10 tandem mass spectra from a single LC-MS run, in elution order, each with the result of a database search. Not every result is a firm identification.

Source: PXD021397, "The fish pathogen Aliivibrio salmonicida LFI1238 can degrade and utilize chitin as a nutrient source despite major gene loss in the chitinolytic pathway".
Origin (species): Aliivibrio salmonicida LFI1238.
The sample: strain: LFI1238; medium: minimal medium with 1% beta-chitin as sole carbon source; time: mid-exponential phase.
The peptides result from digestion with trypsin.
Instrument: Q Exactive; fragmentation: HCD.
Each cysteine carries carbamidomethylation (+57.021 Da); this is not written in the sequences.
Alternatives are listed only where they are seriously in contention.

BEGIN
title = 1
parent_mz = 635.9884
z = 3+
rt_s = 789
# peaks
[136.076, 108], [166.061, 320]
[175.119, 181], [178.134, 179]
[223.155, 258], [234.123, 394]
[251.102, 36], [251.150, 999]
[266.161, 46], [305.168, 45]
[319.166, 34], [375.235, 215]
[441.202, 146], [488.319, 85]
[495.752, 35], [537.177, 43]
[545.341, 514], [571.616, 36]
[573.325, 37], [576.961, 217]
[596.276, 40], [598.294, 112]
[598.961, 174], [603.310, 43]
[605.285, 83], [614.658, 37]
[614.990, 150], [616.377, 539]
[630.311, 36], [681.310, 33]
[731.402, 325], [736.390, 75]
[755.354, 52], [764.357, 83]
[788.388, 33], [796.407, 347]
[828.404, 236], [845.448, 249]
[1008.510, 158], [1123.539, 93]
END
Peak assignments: b2 at 251.150 | y6 at 616.377 | y5 at 545.341 | y14-CH4SO++ at 796.407 | y7 at 731.402 | a2 at 223.155 | y8 at 845.448 | y14++ at 828.404 | y3 at 375.235 | y1 at 175.119 | y9 at 1008.510 | y15+++ at 598.294 | Y immonium at 136.076 | y10 at 1123.539 | y4 at 488.319 | y13++ at 764.357 | y13-H2O++ at 755.354 | HK internal at 266.161 | p-CH4SO+++ at 614.658 | p-NH3+++ at 630.311 | y9-H2O++ at 495.752 | b11++ at 681.310
Peptide call: LHKEM[Oxidation]KDYNDAGITVR (prob. 0.99)
Modifications: oxidation on M5 | Formula: C81H132N24O27S | Stretches of unproven order: E4-K6, T14-V15

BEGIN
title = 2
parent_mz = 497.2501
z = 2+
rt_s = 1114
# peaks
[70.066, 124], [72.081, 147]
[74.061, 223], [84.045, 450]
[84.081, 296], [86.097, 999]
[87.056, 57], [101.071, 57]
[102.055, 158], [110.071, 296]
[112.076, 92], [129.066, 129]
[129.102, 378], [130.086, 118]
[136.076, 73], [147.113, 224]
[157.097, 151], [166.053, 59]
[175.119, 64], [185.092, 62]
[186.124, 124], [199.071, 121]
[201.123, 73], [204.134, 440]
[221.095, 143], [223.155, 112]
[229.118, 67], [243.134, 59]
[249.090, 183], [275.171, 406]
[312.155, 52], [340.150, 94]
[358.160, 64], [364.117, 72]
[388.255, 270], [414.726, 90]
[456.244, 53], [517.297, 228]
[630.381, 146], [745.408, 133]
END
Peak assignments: L/I immonium at 86.097 | E-H2O immonium at 84.045 | y2 at 204.134 | y3 at 275.171 | y1-H2O at 129.102 | K-NH3 immonium at 84.081 | y4 at 388.255 | y5 at 517.297 | y1 at 147.113 | T immonium at 74.061 | b2 at 249.090 | E immonium at 102.055 | y6 at 630.381 | a2 at 221.095 | y7 at 745.408 | AG internal at 129.066 | y2-H2O at 186.124 | y1-NH3 at 130.086 | DLE-H2O internal at 340.150 | y8-H2O++ at 414.726 | DL-CO internal at 201.123 | b3 at 364.117 | DL internal at 229.118 | DLE internal at 358.160 | b2-CH4SO at 185.092 | LE internal at 243.134 | AG-CO internal at 101.071
Peptide call: M[Oxidation]TDLELAGK (prob. 0.99)
Modifications: oxidation on M1 | Formula: C41H72N10O16S | Stretches of unproven order: M1-T2

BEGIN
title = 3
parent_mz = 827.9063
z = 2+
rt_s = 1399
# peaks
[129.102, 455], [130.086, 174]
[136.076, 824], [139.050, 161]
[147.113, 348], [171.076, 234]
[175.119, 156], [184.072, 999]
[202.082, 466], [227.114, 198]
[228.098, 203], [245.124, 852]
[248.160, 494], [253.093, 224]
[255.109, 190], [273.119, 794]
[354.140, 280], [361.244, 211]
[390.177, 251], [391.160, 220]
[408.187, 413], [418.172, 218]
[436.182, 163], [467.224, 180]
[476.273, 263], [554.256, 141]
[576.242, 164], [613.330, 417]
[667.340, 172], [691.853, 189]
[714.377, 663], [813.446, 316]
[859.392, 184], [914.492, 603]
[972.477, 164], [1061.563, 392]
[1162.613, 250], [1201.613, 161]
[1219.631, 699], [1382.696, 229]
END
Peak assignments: b3-H2O at 184.072 | a4 at 245.124 | Y immonium at 136.076 | b4 at 273.119 | y11 at 1219.631 | y6 at 714.377 | y8 at 914.492 | y2 at 248.160 | b3 at 202.082 | y1-H2O at 129.102 | y5 at 613.330 | a5 at 408.187 | y9 at 1061.563 | y1 at 147.113 | y7 at 813.446 | THD internal at 354.140 | y4 at 476.273 | y10 at 1162.613 | y12 at 1382.696 | HD internal at 253.093 | b5-H2O at 418.172 | y3 at 361.244 | b4-H2O at 255.109 | y12++ at 691.853 | THDI internal at 467.224 | y1-NH3 at 130.086 | b7-H2O at 576.242 | b5 at 436.182 | y11-H2O at 1201.613
Peptide call: GSGAYGTFTVTHDITK (prob. 0.99)
Modifications: none | Formula: C73H111N19O25 | Stretches of unproven order: G1-G3

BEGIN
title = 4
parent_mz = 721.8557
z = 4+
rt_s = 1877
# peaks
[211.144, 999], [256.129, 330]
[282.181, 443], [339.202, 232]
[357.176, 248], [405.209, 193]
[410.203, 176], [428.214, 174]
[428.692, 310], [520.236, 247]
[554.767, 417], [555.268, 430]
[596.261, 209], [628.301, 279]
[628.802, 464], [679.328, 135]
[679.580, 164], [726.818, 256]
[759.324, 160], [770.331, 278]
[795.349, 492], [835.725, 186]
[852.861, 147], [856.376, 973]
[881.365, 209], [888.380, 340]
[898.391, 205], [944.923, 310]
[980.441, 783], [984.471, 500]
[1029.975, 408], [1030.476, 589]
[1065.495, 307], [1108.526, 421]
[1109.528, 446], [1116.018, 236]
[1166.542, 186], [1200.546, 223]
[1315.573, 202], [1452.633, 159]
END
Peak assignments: IP internal at 211.144 | y6 at 856.376 | y16++ at 980.441 | y17++ M+1 at 1030.476 | y7 at 984.471 | y12++ at 795.349 | PIA internal at 282.181 | y17++ at 1029.975 | y14++ at 888.380 | y6++ at 428.692 | y15++ at 944.923 | y18++ at 1065.495 | y11++ at 726.818 | y19++ at 1116.018 | y9 at 1200.546 | y4 at 596.261 | y10 at 1315.573 | y20++ at 1166.542 | y24++++ M+1 at 679.580 | y5 at 759.324 | y11 at 1452.633 | y13++ at 852.861 | y24++++ at 679.328
Peptide call: GIPIATTTAVALADHHDTDKPYCFNR (prob. 0.99)
Modifications: only the fixed ones | Formula: C126H194N36O40S | Stretches of unproven order: G1-I2, P3-T6, T18-D19, C23-R26

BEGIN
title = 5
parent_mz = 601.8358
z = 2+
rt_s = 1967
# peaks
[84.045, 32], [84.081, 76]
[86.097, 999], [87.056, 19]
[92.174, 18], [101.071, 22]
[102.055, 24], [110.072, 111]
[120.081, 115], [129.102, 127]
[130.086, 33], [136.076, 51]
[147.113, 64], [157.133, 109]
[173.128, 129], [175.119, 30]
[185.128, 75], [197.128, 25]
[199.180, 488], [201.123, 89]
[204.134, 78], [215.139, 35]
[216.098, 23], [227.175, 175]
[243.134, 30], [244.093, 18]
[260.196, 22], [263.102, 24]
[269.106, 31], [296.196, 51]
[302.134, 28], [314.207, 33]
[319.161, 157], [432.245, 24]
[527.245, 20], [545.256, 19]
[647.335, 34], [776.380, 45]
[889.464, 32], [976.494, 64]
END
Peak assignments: L/I immonium at 86.097 | y1-H2O at 129.102 | K-NH3 immonium at 84.081 | y1 at 147.113 | y1-NH3 at 130.086 | E-H2O immonium at 84.045 | b3 at 302.134 | E immonium at 102.055 | Q immonium at 101.071
Peptide call: SDVLETGLLQK (prob. 0.60)

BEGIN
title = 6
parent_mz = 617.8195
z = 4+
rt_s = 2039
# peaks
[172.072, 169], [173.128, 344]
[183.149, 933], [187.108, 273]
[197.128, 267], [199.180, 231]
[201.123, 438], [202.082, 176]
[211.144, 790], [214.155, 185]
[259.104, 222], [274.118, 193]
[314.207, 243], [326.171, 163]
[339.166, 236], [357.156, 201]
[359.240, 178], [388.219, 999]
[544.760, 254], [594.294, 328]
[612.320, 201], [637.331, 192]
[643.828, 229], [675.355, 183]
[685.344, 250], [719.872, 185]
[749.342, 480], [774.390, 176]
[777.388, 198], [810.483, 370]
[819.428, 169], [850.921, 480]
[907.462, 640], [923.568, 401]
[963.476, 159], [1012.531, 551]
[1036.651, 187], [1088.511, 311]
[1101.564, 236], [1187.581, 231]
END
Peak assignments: y4 at 388.219 | y16++ at 907.462 | y18++ at 1012.531 | y15++ at 850.921 | b2 at 187.108 | y10 at 1101.564 | SNG internal at 259.104 | y14++ at 777.388 | b7-H2O at 637.331 | y13++ at 719.872 | y18+++ at 675.355
Peptide call: VSNGSPIIFDVTHSLQNRDPSGK (prob. 0.90)
Modifications: none | Formula: C106H170N32O36 | Stretches of unproven order: V1-S2, N3-S5, P6-I7, V11-H13, S14-D19, P20-K23
Another precursor seems to contribute: QLDPLVVGQEHYDIAR, charge 3, m/z 618.32; its peaks: y3 at 359.240 | y6 at 774.390 | y9 at 1088.511 | y10 at 1187.581

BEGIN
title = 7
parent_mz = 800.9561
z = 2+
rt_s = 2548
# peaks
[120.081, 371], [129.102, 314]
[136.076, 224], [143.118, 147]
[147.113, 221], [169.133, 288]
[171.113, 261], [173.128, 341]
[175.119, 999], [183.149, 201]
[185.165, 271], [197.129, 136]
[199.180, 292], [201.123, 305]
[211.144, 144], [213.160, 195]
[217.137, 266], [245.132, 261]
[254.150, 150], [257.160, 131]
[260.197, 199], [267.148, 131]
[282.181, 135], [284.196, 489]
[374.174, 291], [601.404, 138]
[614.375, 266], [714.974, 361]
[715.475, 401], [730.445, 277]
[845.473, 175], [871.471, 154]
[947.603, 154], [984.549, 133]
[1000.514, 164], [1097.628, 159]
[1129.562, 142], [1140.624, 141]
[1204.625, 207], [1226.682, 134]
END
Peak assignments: y1 at 175.119 | b3 at 374.174 | y6 at 730.445 | a2 at 217.137 | y10++ at 614.375 | b2 at 245.132 | y7 at 845.473 | b8 at 1000.514 | y9-NH3 at 1097.628 | b7 at 871.471 | y5 at 601.404 | b10 at 1226.682 | y8-NH3 at 984.549 | y2-NH3 at 257.160
Peptide call: LMEIIRDELITVR (prob. 0.99)
Modifications: none | Formula: C70H125N19O21S | Stretches of unproven order: L1-M2, I4-R6, T11-V12

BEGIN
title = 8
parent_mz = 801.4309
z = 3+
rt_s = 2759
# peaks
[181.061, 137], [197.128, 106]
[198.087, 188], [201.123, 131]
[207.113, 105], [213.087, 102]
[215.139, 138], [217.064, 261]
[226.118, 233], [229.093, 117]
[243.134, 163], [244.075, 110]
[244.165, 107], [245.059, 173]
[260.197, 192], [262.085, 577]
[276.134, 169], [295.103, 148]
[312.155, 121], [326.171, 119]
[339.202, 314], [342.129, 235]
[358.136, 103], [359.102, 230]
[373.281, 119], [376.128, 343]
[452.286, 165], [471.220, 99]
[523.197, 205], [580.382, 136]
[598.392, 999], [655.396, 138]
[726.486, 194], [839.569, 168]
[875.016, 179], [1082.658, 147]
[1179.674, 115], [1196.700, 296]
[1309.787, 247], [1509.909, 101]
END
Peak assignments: y5 at 598.392 | b2 at 262.085 | b3 at 376.128 | PQL internal at 339.202 | y10 at 1196.700 | y11 at 1309.787 | PQ internal at 226.118 | b3-NH3 at 359.102 | b4 at 523.197 | y6 at 726.486 | y2 at 260.197 | b2-CH4SO at 198.087 | b2-NH3 at 245.059 | FQ internal at 276.134 | y7 at 839.569 | PQLI internal at 452.286 | LE internal at 243.134 | y9 at 1082.658 | LE-CO internal at 215.139 | y11++ at 655.396 | TV internal at 201.123 | y3 at 373.281 | NN internal at 229.093 | y10-NH3 at 1179.674 | b2-H2O at 244.075 | NNE internal at 358.136 | y13 at 1509.909 | LNNE internal at 471.220
Peptide call: M[Oxidation]NNFQLETVLNNELKPQLIK (prob. 0.99)
Modifications: oxidation on M1 | Formula: C106H176N28O33S | Stretches of unproven order: M1-N2, Q5-E7, T8-V9, N12-E13, P16-Q17, I19-K20

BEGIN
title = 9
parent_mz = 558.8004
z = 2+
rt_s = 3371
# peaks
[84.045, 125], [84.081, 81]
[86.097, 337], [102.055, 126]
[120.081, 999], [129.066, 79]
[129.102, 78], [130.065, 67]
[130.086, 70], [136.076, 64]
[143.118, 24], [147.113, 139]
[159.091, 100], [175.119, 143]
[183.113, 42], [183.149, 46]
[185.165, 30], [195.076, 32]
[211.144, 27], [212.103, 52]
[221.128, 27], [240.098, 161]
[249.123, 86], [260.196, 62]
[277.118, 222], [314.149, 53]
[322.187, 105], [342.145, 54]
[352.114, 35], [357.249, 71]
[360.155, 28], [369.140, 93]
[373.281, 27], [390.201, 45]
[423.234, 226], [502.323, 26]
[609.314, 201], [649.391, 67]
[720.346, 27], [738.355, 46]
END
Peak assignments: F immonium at 120.081 | L/I immonium at 86.097 | FE internal at 277.118 | b2 at 240.098 | y1 at 147.113 | E immonium at 102.055 | a1 at 84.045 | b3 at 369.140 | FE-CO internal at 249.123 | K-NH3 immonium at 84.081 | y1-H2O at 129.102 | y1-NH3 at 130.086 | y5 at 649.391 | y2 at 260.196 | a2 at 212.103 | FEL internal at 390.201 | b3-NH3 at 352.114 | y3 at 373.281 | y4 at 502.323
Peptide call: [Gln->pyro-Glu]-QQEVFELIK (prob. 0.99)
Modifications: cyclisation to pyroglutamate on the N-terminus | Formula: C52H81N11O16 | Stretches of unproven order: Q1-Q2

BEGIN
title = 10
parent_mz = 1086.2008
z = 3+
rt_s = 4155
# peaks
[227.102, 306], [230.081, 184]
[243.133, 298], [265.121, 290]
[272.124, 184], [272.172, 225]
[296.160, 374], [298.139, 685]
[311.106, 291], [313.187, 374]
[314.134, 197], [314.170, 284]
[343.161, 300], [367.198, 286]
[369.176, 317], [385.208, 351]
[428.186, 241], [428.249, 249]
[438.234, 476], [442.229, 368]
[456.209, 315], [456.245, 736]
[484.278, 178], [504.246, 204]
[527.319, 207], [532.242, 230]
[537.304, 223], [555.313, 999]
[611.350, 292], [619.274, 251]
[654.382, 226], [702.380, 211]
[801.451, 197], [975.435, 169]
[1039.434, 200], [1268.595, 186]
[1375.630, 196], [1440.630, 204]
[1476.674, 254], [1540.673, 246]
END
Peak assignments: b6 at 555.313 | b5 at 456.245 | PEA internal at 298.139 | b5-H2O at 438.234 | AAAV internal at 313.187 | b3-H2O at 296.160 | b4 at 385.208 | PEAA internal at 369.176 | PE internal at 227.102 | b2 at 243.133 | M[Oxidation]Y internal at 311.106 | y2 at 265.121 | b4-H2O at 367.198 | b3 at 314.170 | y14-CH4SO at 1476.674 | a5 at 428.249 | y14 at 1540.673 | y3 at 428.186 | PEAAY internal at 532.242 | b7 at 654.382 | b6-H2O at 537.304 | a6 at 527.319 | y9 at 1039.434 | SPE internal at 314.134 | b8 at 801.451 | y13-CH4SO at 1375.630 | EAA internal at 272.124 | y9-CH4SO at 975.435
Peptide call: EIAAAVVFLASPEAAYITGETLHVNGGM[Oxidation]YM[Oxidation]V (prob. 0.90)
Modifications: oxidation on M28 and oxidation on M30 | Formula: C146H226N34O46S2 | Stretches of unproven order: E1-I2, L9-I17, T18-L22, H23-M28, M30-V31